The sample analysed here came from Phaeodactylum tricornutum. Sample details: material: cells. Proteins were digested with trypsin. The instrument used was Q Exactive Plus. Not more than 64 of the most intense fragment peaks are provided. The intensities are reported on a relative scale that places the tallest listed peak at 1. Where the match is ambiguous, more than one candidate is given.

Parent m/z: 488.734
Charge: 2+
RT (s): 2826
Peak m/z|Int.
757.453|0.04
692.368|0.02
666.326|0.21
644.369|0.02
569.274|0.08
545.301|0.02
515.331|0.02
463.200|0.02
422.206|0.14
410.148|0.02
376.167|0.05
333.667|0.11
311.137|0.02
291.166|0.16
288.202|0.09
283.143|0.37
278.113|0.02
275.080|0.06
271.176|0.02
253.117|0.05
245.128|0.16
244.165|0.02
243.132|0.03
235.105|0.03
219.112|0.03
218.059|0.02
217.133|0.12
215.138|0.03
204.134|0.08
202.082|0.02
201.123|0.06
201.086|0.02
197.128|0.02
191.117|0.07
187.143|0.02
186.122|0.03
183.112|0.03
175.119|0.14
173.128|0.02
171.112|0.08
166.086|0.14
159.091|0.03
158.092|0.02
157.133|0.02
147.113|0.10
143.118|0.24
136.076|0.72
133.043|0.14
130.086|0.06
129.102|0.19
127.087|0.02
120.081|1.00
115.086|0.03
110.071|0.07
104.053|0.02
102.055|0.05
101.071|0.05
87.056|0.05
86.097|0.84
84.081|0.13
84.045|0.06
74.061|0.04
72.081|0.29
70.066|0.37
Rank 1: FYPFMSGK - 99%
Molecular formula: C48H65N9O11S; Calculated monoisotopic mass: 975.4524 Da; Bonds covered: 6 of 7; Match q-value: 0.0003; Observed mass: 975.453 Da
Assignments:
  70.066 imm(P)
  84.081 imm(K-NH3)
  104.053 imm(M)
  120.081 imm(F)
  129.102 y1-H2O
  130.086 y1-NH3
  136.076 imm(Y)
  147.113 y1
  186.122 y2-H2O
  204.134 y2
  217.133 int(PF-CO)
  245.128 int(PF)
  283.143 a2
  291.166 y3
  311.137 b2
  333.667 y6++
  376.167 int(PFM)
  422.206 y4
  463.200 int(PFMS)
  569.274 y5
  666.326 y6